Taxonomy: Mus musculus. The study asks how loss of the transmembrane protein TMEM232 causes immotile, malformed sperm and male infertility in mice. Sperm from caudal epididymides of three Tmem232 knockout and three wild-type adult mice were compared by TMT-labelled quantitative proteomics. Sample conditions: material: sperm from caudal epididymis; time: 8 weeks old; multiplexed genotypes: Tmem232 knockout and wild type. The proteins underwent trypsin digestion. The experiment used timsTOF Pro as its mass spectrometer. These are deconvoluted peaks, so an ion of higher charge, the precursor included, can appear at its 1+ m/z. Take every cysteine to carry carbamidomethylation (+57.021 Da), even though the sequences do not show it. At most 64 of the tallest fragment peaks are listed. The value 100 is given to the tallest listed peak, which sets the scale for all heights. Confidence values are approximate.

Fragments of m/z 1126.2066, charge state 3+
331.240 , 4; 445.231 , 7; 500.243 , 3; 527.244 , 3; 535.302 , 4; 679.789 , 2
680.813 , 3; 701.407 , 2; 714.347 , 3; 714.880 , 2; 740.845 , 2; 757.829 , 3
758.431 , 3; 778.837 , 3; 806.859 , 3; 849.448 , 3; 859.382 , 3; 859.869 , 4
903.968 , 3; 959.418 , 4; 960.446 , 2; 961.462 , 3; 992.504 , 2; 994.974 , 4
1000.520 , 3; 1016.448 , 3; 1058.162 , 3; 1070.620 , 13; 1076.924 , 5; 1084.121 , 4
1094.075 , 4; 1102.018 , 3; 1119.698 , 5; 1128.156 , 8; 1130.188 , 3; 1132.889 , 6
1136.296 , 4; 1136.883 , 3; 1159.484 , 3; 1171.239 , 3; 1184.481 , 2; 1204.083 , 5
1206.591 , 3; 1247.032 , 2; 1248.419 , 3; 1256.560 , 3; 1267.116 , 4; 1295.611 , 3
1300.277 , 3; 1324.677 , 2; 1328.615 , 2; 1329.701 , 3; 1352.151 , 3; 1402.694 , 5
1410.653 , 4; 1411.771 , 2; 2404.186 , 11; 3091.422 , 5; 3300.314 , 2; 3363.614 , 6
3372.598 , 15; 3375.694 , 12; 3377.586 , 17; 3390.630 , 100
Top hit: TWEESDTHTPLICFLSMGSDPTIQIDALAK
Estimated confidence: 60%
Precursor neutral mass: 3375.598 Da
Fragment assignments:
ion	m/z
y3	331.240
y7	758.431
y17^2	903.968
b10	1184.481
b12	1410.653
b14^2	859.382